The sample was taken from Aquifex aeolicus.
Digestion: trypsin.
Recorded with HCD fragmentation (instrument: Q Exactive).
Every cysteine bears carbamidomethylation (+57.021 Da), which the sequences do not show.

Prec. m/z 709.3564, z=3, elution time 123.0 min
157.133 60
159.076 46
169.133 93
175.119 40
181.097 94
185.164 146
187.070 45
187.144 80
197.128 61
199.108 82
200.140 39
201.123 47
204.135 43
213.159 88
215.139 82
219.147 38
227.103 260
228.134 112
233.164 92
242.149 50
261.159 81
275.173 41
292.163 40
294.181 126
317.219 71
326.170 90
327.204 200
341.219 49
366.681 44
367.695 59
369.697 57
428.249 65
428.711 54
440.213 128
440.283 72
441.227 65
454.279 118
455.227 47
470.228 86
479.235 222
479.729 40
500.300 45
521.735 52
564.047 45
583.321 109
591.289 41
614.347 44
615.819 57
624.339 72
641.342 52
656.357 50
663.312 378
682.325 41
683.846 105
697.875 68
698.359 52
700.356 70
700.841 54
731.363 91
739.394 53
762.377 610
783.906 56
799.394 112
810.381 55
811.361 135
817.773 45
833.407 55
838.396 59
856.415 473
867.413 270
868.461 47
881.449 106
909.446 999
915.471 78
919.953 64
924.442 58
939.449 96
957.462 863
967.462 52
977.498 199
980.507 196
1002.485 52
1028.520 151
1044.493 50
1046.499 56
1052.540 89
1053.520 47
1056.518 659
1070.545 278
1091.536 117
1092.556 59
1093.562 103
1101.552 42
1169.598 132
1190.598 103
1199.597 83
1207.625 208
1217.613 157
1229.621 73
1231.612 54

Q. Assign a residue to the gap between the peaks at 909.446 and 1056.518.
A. gap=147.072; residue=phenylalanine (F); residue mass=147.068

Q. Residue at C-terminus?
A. It is lysine (K).

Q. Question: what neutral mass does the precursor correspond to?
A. (m/z − 1.00728) × 3 = 2125.047 Da.

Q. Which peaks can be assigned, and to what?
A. 317.219 [y3+ +GLK] | 454.279 [y4+ +H] | 583.321 [y5+ +E] | 292.163 [y5++] | 799.394 [y7+ +TD] | 856.415 [y8+ +G] | 428.711 [y8++] | 957.462 [y9+ +T] | 479.235 [y9++] | 1070.545 [y10+ +L] | 1217.613 [y11+ +F] | 663.312 [b5+] | 762.377 [b6+ +V] | 909.446 [b7+ +F] | 455.227 [b7++] | 1056.518 [b8+ +F] | 1169.598 [b9+ +L] | 939.449 [y9-H2O+] | 470.228 [y9-H2O++] | 1052.540 [y10-H2O+] | 1053.520 [y10-NH3+] | 1199.597 [y11-H2O+] | 881.449 [a7+] | 1028.520 [a8+] | 159.076 [internal TG] | 187.144 [internal LT-CO] | 197.128 [internal LT-H2O] | 215.139 [internal LT] | 233.164 [internal FL-CO] | 261.159 [internal FL]

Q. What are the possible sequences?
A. LRDYDVFFLTGTDEHGLK (0.99)

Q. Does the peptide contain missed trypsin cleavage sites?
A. missed=1; after R2.

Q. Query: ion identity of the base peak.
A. m/z: 909.446 | Ion: b7+ | Description: the first 7 residues (LRDYDVF), charge 1+